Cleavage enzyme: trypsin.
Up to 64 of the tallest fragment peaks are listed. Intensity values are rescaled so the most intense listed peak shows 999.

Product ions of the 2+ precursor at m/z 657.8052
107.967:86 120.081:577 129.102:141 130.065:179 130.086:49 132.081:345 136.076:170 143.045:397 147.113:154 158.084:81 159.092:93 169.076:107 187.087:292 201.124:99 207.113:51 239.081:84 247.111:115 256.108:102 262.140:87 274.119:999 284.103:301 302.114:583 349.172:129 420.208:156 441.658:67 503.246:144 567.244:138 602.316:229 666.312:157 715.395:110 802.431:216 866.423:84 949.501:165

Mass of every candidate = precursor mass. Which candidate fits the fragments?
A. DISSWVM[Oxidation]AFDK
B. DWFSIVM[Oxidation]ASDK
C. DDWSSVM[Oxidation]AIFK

Answer: B

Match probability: 99%
Annotated peaks: 120.081 [immonium F], 129.102 [y1-H2O], 130.086 [y1-NH3], 147.113 [y1], 159.092 [immonium W], 201.124 [SI internal], 247.111 [VM[Oxidation] internal], 262.140 [y2], 274.119 [a2], 284.103 [b2-H2O], 302.114 [b2], 349.172 [y3], 420.208 [y4], 503.246 [y5-CH4SO], 567.244 [y5], 602.316 [y6-CH4SO], 666.312 [y6], 715.395 [y7-CH4SO], 802.431 [y8-CH4SO], 866.423 [y8], 949.501 [y9-CH4SO]